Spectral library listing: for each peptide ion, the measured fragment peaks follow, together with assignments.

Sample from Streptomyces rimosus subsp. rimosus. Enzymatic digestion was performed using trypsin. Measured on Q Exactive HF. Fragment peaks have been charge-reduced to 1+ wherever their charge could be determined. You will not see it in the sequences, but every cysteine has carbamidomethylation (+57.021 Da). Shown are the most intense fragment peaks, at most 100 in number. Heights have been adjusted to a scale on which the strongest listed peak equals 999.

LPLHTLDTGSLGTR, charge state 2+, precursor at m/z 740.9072
productMz=102.056 | rel=64
productMz=110.072 | rel=637 | label=H immonium
productMz=112.087 | rel=50 | label=R-NH3 immonium
productMz=115.087 | rel=49
productMz=120.081 | rel=101
productMz=127.087 | rel=47
productMz=129.103 | rel=451
productMz=130.087 | rel=52
productMz=136.076 | rel=381
productMz=141.102 | rel=51
productMz=143.118 | rel=142
productMz=147.113 | rel=132
productMz=155.082 | rel=50
productMz=157.134 | rel=286
productMz=159.077 | rel=108
productMz=161.093 | rel=59
productMz=169.098 | rel=65
productMz=169.134 | rel=59
productMz=171.113 | rel=96
productMz=173.092 | rel=81
productMz=173.129 | rel=75
productMz=175.119 | rel=295 | label=y1
productMz=177.087 | rel=111
productMz=183.151 | rel=134 | label=a2
productMz=185.093 | rel=53
productMz=185.129 | rel=248
productMz=185.165 | rel=89
productMz=189.087 | rel=61
productMz=191.081 | rel=89
productMz=197.129 | rel=78
productMz=200.104 | rel=44
productMz=201.088 | rel=53
productMz=201.124 | rel=110
productMz=211.145 | rel=133 | label=b2
productMz=213.087 | rel=52
productMz=213.161 | rel=49
productMz=215.140 | rel=73
productMz=223.109 | rel=51
productMz=223.155 | rel=44
productMz=226.119 | rel=156
productMz=228.099 | rel=110 | label=internal TGS-H2O
productMz=229.119 | rel=63
productMz=230.114 | rel=86
productMz=244.166 | rel=73
productMz=246.109 | rel=98 | label=internal TGS
productMz=251.150 | rel=89
productMz=270.109 | rel=80
productMz=270.181 | rel=69
productMz=284.127 | rel=67
productMz=288.204 | rel=79
productMz=299.063 | rel=74
productMz=313.151 | rel=90
productMz=314.172 | rel=93
productMz=341.147 | rel=89
productMz=343.161 | rel=50
productMz=356.205 | rel=98
productMz=357.251 | rel=491
productMz=428.287 | rel=127
productMz=474.228 | rel=46
productMz=567.266 | rel=99
productMz=634.313 | rel=52
productMz=657.286 | rel=49
productMz=683.895 | rel=54
productMz=684.371 | rel=119 | label=y13++
productMz=691.374 | rel=98 | label=y7
productMz=717.402 | rel=121
productMz=718.394 | rel=56
productMz=806.403 | rel=162 | label=y8
productMz=836.474 | rel=45
productMz=844.487 | rel=54
productMz=873.406 | rel=95
productMz=893.497 | rel=218
productMz=919.484 | rel=154 | label=y9
productMz=951.418 | rel=56
productMz=968.469 | rel=104
productMz=969.484 | rel=74
productMz=988.498 | rel=47
productMz=990.488 | rel=46
productMz=1002.562 | rel=789
productMz=1011.485 | rel=51
productMz=1020.534 | rel=207 | label=y10
productMz=1030.558 | rel=999
productMz=1086.611 | rel=85
productMz=1096.508 | rel=48
productMz=1115.653 | rel=265
productMz=1121.514 | rel=92
productMz=1133.526 | rel=150
productMz=1139.590 | rel=301 | label=y11-H2O
productMz=1143.642 | rel=302
productMz=1157.596 | rel=421 | label=y11
productMz=1167.553 | rel=77
productMz=1189.606 | rel=45
productMz=1214.678 | rel=239
productMz=1267.613 | rel=47
productMz=1270.663 | rel=74 | label=y12
productMz=1279.584 | rel=70
productMz=1296.593 | rel=55
productMz=1297.715 | rel=74
productMz=1315.734 | rel=49
productMz=1462.791 | rel=198
Conf.: 0.99